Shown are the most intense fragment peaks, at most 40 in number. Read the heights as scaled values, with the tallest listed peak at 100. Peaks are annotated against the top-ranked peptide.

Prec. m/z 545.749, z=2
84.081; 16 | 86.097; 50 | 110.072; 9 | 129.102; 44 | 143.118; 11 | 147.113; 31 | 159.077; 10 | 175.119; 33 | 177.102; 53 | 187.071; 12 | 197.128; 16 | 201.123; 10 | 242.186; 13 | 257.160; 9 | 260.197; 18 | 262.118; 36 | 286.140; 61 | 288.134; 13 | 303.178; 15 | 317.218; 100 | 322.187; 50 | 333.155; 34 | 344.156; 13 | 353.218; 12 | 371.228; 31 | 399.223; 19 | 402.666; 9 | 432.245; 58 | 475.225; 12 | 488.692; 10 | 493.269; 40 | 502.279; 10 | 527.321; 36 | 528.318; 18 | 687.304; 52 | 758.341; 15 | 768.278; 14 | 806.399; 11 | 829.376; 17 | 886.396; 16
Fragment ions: y1 +R 175.119; y3 +GA 303.178; y5 +GD 475.225; y7 +PD 687.304; y7^2+ 344.156; y8 +A 758.341; y9 +A 829.376; y10 +G 886.396; b2 +[Carbamidomethyl]-FG 262.118; b3 +A 333.155; a1 177.102
Candidate peptides:
#1 [Carbamidomethyl]-FGAAPDGDGAR 85%
Mods: carbamidomethylation on the N-terminus | Chemical formula: C45H67N15O17 | Calculated monoisotopic mass: 1089.4839 Da | Explained intensity: 29% | Cleavages seen: 7 of 10 | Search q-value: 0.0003 | Precursor neutral mass: 1089.483 Da

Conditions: Recorded for this sample: organism: Synechococcus; treatment: uninfected. Protein cleavage by trypsin. Instrument: Q Exactive; fragmentation: HCD.